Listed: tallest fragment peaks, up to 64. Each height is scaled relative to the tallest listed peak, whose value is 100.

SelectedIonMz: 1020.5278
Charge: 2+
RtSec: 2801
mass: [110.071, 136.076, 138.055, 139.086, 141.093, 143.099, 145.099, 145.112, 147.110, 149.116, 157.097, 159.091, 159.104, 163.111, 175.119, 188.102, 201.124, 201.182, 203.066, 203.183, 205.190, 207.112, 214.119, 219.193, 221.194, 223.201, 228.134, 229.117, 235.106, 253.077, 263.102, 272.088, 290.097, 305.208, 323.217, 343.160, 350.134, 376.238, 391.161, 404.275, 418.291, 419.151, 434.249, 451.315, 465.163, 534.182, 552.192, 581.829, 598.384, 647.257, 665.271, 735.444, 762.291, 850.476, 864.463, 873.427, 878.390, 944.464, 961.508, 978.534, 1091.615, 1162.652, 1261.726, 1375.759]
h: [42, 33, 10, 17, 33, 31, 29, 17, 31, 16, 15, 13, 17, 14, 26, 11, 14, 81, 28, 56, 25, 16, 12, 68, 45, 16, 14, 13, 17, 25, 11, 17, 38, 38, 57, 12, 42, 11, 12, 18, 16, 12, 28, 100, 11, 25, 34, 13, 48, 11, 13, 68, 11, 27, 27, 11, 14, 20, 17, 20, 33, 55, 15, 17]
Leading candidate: SDSFDLNVALQDHFK(itraq8) [near certain]
Elemental formula: C84[13C]7H138N23[15N]O29; Calculated mass: 2039.0267 Da; Precursor error: +7.0 ppm; Explained intensity: 43%; Backbone bonds with an ion: 12 of 14; Protein match: Putative NECAP-like protein (C7M84_025135, A0A423TZ39); Residues: 111-125; Protein's organism: Penaeus vannamei
Fragment matches: imm(H) (110.071), b2 (203.066), b3-H2O (272.088), b3 (290.097), internal-DLN (343.160), internal-DSF (350.134), b4-H2O (419.151), y1 (451.315), internal-DSFD (465.163), b5-H2O (534.182), b5 (552.192), y7²⁺ (581.829), y2 (598.384), b6-H2O (647.257), b6 (665.271), y3 (735.444), b7-NH3 (762.291), y4 (850.476), b8 (878.390), y5-NH3 (961.508), y5 (978.534), y6 (1091.615), y7 (1162.652), y8 (1261.726), y9 (1375.759)

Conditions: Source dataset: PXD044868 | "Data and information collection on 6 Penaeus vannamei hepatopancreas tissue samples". The sample was sourced from Penaeus vannamei. Experimental condition: material: hepatopancreas; treatment: white spot syndrome virus infection; time: 12 h post infection. Digestion was done with trypsin. The data come from Q Exactive HF.